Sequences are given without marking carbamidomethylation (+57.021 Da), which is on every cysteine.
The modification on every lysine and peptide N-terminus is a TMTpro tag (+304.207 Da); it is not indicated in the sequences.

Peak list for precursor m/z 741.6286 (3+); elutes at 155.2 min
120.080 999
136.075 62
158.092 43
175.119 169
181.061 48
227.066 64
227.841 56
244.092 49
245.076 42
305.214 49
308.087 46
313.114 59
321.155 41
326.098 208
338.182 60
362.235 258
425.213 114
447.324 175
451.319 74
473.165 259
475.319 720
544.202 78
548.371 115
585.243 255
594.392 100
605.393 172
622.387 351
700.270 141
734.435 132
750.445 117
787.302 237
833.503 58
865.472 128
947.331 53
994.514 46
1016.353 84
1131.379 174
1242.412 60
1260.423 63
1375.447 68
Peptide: GLFQDEDS[+79.9663]CSDCSYR (very strong)
Formula: C81[13C]7H133N22[15N]2O37PS2; Monoisotopic mass: 2221.8618 Da; From protein: SHC SH2 domain-binding protein 1 (SHCBP1, Q8NEM2); Precursor neutral mass: 2221.864 Da; Residues the ladder does not order: D7-S8
Peak assignments: y(1) at 175.119, y(2) at 338.182, y(3) at 425.213, y(4) at 585.243, y(5) at 700.270, y(6) at 787.302, y(7) at 947.331, b(1) at 362.235, b(2) at 475.319, b(3) at 622.387, b(4) at 750.445, b(5) at 865.472, b(6) at 994.514, y(1)-NH3 at 158.092, y(2)-NH3 at 321.155, y(8)-H3PO4 at 1016.353, y(9)-H3PO4 at 1131.379, y(10)-H3PO4 at 1260.423, y(11)-H3PO4 at 1375.447, a(2) at 447.324, a(3) at 594.392, internal-DE-H2O at 227.066, internal-QD at 244.092, internal-DE at 245.076, Imm-F at 120.080, Imm-Y at 136.075, tag ion at 305.214

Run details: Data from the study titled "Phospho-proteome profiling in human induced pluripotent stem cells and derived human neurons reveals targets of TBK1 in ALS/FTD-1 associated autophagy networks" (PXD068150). Species sampled: Homo sapiens. Sample conditions: method: TMTpro 18-plex, Orbitrap HCD MS2. The proteins had been digested by trypsin. Ion dissociation was performed by HCD.